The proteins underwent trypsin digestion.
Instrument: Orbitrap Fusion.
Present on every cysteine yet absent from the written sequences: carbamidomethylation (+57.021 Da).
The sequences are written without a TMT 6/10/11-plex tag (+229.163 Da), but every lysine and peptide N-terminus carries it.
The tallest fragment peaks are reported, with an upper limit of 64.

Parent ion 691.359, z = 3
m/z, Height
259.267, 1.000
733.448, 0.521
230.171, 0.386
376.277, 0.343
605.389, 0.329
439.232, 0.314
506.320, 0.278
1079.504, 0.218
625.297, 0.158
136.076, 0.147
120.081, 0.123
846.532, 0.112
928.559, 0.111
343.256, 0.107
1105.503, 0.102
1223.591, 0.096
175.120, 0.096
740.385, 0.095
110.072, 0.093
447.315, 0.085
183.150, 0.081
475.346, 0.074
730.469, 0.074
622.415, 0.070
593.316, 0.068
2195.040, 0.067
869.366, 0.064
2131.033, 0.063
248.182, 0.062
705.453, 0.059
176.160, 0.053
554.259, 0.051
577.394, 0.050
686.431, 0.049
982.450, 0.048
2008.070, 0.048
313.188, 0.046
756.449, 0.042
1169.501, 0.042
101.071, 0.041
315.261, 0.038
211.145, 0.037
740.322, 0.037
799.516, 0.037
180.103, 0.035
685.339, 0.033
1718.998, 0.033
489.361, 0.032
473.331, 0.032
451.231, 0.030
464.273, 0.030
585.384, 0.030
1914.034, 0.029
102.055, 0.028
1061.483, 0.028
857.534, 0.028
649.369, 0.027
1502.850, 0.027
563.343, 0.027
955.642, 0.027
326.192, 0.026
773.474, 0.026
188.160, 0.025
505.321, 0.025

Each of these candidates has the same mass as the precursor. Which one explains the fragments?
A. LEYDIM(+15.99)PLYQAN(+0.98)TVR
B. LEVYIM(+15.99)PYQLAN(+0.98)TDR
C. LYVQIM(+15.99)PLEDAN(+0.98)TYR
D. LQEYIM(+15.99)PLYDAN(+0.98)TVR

C, that is, LYVQIM(+15.99)PLEDAN(+0.98)TYR.

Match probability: 99%
Fragment assignments: 175.120 = y1 | 439.232 = y3 | 554.259 = y4 | 625.297 = y5 | 740.322 = y6 | 869.366 = y7 | 982.450 = y8 | 1079.504 = y9 | 343.256 = b1 | 506.320 = b2 | 605.389 = b3 | 733.448 = b4 | 846.532 = b5 | 315.261 = a1 | 577.394 = a3 | 705.453 = a4 | 101.071 = imm. Q | 102.055 = imm. E | 136.076 = imm. Y | 230.171 = whole tag